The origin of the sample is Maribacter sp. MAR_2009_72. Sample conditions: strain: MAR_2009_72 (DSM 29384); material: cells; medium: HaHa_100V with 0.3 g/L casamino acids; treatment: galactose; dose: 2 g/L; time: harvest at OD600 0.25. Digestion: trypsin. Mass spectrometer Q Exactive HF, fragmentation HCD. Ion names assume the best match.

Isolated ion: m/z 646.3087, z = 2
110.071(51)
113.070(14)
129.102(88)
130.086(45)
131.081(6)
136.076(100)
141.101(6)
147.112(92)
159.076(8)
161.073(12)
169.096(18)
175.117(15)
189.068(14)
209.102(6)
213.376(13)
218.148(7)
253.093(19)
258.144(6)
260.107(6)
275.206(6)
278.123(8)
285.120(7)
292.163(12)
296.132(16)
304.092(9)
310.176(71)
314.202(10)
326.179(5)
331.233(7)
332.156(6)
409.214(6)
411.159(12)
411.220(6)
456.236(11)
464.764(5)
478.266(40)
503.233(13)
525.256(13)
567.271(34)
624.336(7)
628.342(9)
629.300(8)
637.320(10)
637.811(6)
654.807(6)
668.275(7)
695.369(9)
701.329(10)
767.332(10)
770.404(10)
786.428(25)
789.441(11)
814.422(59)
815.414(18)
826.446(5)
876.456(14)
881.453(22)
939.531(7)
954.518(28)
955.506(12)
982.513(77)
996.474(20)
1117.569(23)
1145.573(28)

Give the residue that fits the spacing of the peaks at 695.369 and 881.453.
The residue matching the gap of 186.084 is tryptophan (W), residue mass 186.079.

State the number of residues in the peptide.
A total of 11 residues.

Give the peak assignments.
y1 +K at 147.112, y2 +Y at 310.176, y3 +T at 411.220, y5 +VN at 624.336, y6 +A at 695.369, y7 +W at 881.453, y8 +D at 996.474, y9^2 +H at 567.271, b2 +SA at 159.076, b3 +H at 296.132, b4 +D at 411.159, b6 +WA at 668.275, y1-H2O at 129.102, y1-NH3 at 130.086, y2-H2O at 292.163, b3-H2O at 278.123, a2 at 131.081, AH internal at 209.102, HD internal at 253.093, H immonium at 110.071, Y immonium at 136.076

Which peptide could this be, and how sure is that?
SAHDWAVNTYK
Confidence: 99%

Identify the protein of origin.
Carboxypeptidase Q (SAMN05192545_3094, A0ABY0UVB2, Maribacter dokdonensis), residues 62 to 72 (other genes whose proteins hold it: 2).

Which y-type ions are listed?
y1, y2, y3, y5, y6, y7, y8 and y9.